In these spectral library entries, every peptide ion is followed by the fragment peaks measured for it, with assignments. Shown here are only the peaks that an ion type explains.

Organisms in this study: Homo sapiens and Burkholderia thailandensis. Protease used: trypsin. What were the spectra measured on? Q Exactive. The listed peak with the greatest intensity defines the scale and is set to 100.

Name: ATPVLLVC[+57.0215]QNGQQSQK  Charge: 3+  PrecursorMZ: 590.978
310.21 / 100.0 = internal PVL
423.30 / 91.5 = internal PVLL
133.04 / 75.0 = imm. C(cam)
675.34 / 72.1 = y6
789.39 / 62.9 = y7
522.36 / 59.3 = internal PVLLV
173.09 / 56.5 = b2
145.10 / 56.4 = a2
129.10 / 47.6 = y1-H2O
362.20 / 44.9 = y3
147.11 / 43.4 = y1
101.07 / 40.8 = imm. Q
539.24 / 29.7 = y9++
1077.47 / 24.1 = y9
917.45 / 24.1 = y8
490.26 / 23.3 = y4
772.36 / 23.3 = y7-NH3
530.73 / 21.7 = y9-NH3++
577.37 / 19.6 = b6-H2O
130.09 / 18.6 = y1-NH3
473.23 / 14.9 = y4-NH3
258.15 / 14.3 = y2-NH3
618.32 / 12.7 = y5
275.17 / 12.1 = y2
482.30 / 12.0 = b5
595.38 / 11.6 = b6
1176.54 / 11.5 = y10
658.32 / 11.5 = y6-NH3
326.24 / 11.4 = internal VLL
Confidence in the match: near certain, 99%